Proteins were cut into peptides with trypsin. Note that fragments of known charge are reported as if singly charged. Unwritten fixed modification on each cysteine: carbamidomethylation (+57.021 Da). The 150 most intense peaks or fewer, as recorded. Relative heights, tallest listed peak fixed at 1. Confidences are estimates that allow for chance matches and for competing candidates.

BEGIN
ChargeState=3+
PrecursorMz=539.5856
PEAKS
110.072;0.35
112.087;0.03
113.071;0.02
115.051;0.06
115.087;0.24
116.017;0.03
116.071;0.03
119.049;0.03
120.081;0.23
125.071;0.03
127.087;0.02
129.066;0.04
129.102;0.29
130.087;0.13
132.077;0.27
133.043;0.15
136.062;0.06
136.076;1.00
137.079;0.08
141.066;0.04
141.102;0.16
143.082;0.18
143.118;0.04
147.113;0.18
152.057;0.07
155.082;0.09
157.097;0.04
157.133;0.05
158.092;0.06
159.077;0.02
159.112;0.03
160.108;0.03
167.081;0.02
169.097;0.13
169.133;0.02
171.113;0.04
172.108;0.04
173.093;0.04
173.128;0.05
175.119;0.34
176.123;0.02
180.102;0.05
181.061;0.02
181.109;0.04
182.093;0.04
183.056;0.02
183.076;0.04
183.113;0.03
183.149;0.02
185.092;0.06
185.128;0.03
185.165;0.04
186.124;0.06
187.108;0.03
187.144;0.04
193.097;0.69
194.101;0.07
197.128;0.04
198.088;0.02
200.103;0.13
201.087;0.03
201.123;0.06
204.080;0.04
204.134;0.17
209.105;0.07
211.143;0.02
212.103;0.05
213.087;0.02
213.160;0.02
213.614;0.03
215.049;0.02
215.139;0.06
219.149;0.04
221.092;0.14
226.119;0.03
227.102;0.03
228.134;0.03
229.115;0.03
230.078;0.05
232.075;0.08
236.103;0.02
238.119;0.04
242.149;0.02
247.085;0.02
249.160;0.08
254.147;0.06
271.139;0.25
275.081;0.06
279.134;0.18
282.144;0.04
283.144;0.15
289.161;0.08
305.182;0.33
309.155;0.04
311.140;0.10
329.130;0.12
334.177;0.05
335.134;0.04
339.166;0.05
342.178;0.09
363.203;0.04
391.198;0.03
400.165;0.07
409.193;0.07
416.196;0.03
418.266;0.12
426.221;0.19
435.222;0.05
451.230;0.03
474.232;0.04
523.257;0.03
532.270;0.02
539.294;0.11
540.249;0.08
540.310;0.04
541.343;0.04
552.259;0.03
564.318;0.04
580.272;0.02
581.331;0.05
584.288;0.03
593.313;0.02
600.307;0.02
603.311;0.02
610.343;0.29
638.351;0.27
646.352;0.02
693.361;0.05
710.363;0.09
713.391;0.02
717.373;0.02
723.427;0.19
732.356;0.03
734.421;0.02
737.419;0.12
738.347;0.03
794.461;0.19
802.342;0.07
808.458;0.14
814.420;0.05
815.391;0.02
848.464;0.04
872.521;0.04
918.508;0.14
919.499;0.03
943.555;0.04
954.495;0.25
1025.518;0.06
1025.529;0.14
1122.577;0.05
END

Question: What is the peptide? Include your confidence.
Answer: GYNCPACALAIHNR
Confidence in the match: 99%

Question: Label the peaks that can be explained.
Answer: 110.072: imm. H, 112.087: imm. R-NH3, 133.043: imm. C(cam), 136.076: imm. Y, 137.079: imm. Y iso1, 158.092: y1-NH3, 175.119: y1, 176.123: y1 iso1, 193.097: a2, 194.101: a2 iso1, 213.614: y3²⁺, 221.092: b2, 289.161: y2, 329.130: internal CPA, 335.134: b3, 400.165: internal PACA, 409.193: y3-NH3, 416.196: internal ACAL, 426.221: y3, 584.288: internal PACALA, 593.313: y5-NH3, 610.343: y5, 723.427: y6, 794.461: y7, 954.495: y8, 1025.529: y9, 1122.577: y10